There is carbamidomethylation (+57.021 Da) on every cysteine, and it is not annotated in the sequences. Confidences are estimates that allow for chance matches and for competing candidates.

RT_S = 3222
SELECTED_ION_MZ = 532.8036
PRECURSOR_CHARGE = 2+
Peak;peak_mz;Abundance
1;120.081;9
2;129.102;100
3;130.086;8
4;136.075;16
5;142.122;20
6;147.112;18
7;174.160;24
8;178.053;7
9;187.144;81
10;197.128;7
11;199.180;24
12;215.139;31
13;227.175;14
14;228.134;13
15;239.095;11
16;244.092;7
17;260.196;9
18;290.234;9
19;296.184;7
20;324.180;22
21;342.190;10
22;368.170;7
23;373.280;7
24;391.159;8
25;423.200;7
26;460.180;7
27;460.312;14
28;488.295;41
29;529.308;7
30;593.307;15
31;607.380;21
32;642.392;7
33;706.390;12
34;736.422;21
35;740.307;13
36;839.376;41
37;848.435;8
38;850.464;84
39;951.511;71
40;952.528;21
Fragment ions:
imm. F 120.08
y1-H2O 129.10
y1-NH3 130.09
y1 147.11
a2 187.14
b2-H2O 197.13
internal LI-CO 199.18
b2 215.14
internal LI 227.18
internal NE 244.09
y2 260.20
y3 373.28
internal NEF 391.16
y4 460.31
y5 607.38
y6 736.42
y7 850.46
y8 951.51
Proposed peptides:
1. ITNEFSLIK (99%)
Modifications: none
Monoisotopic mass: 1063.5914 Da
Error: +1.2 ppm
Matched intensity: 62%
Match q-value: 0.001
Protein: Uncharacterized protein (CAALFM_C402340WA, Q5AF37)
Position in protein: 86-94
Species: Candida albicans
Measured neutral mass: 1063.593 Da
Order taken from the database: none

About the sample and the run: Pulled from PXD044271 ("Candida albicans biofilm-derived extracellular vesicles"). Species of origin: Candida albicans. Recorded for this sample: strain: SC5314; material: biofilm-derived extracellular vesicles; medium: RPMI 1640 with HEPES; time: 48 h biofilm growth. Peptides were produced with trypsin as the protease. Measurements were performed with Q Exactive HF as the instrument.